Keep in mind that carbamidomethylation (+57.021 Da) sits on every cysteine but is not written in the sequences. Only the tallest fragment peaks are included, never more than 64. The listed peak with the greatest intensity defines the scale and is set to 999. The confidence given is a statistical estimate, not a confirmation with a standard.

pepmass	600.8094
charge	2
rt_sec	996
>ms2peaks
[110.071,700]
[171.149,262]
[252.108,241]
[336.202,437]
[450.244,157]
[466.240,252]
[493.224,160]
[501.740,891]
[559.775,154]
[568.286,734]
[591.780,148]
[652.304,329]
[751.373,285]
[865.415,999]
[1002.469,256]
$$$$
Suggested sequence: VVHNVADAYGR
Reliability: confident
Other possibilities: -
PTMs: none; Precursor error: -0.4 ppm; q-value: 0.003
Fragment ions: {"Imm-H": 110.071, "a2+": 171.149, "HN internal": 252.108, "b3+": 336.202, "b4+": 450.244, "y4+": 466.240, "y9-NH3++": 493.224, "y9++": 501.740, "y6+": 652.304, "y7+": 751.373, "y8+": 865.415, "y9+": 1002.469}

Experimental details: Experimental condition: material: biological traces on historical clothing; extract: SDS-PAGE single band, trypsin digest. Protease for the digest: trypsin. Spectra were acquired on Orbitrap Astral.